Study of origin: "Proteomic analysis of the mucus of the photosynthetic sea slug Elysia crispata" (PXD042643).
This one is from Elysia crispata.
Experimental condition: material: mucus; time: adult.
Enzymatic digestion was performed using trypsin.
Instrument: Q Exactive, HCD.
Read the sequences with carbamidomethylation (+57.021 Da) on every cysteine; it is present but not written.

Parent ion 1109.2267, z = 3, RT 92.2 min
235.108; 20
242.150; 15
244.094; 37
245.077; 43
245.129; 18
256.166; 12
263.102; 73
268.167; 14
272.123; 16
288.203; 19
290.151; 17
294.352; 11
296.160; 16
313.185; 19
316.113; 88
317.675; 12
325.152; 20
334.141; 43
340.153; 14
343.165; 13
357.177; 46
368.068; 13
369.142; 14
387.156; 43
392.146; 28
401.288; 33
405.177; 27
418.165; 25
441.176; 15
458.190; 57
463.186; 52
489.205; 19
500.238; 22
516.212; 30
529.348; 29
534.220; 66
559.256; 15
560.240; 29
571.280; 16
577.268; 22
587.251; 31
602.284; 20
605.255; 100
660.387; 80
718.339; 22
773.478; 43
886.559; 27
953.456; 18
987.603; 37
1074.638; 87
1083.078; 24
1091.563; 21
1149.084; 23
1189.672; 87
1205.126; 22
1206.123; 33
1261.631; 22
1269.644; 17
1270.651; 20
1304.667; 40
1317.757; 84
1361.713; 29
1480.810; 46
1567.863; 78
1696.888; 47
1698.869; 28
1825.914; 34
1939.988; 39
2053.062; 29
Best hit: AAFDEAIAQLDQLNEESYKDSTLIMQLLR (prob. 99%)
PTMs: none
Molecular formula: C145H233N37O50S
Calculated monoisotopic mass: 3324.6548 Da
Intensity explained: 71%
Protein: 14-3-3 domain-containing protein (RRG08_018523, A0AAE1CXE9)
Position in protein: 208-236
Observed mass: 3324.658 Da
Interpreted peaks:
288.203	y2
401.288	y3
529.348	y4
660.387	y5
773.478	y6
886.559	y7
987.603	y8
1074.638	y9
1189.672	y10
1317.757	y11
1480.810	y12
1567.863	y13
1696.888	y14
1825.914	y15
1939.988	y16
2053.062	y17
1205.126	y20²⁺
1304.667	y22²⁺
290.151	b3
405.177	b4
534.220	b5
605.255	b6
718.339	b7
516.212	b5-H2O
587.251	b6-H2O
235.108	internal FD-CO
242.150	internal QL
244.094	internal DQ
245.077	internal DE
256.166	internal AIA
263.102	internal FD
313.185	internal IAQ
316.113	internal DEA
334.141	internal AFD
357.177	internal QLD
392.146	internal FDE
463.186	internal AFDE